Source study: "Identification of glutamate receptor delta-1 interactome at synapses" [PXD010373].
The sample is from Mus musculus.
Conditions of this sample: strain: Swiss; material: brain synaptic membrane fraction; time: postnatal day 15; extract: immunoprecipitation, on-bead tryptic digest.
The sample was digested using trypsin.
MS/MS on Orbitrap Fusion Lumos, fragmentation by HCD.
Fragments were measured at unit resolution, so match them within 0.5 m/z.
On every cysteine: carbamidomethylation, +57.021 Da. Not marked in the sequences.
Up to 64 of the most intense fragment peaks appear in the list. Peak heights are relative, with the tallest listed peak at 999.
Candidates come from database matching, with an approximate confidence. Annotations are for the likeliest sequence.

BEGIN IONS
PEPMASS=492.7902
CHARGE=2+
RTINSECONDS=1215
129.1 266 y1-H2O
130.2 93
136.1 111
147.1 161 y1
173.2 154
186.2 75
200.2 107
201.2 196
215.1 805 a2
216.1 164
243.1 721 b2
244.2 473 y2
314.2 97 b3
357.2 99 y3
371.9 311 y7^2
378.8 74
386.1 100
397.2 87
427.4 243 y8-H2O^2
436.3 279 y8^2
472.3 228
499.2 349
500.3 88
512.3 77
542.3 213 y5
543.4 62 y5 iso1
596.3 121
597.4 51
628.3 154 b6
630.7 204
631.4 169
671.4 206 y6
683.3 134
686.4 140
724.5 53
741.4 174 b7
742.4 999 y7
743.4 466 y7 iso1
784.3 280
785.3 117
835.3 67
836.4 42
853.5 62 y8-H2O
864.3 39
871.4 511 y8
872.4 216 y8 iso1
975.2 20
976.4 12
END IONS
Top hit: LEAEGKIPK (prob. 99%)
Elemental formula: C44H77N11O14
Calculated monoisotopic mass: 983.5651 Da
Error: +0.7 ppm
Explained intensity: 66%
Backbone bonds with an ion: 7 of 8
Source protein: Nuclear transcription factor Y subunit alpha (Nfya, P23708)
Organism: Mus musculus
Measured neutral mass: 983.566 Da
Order not fixed by the main ion series: G5-K6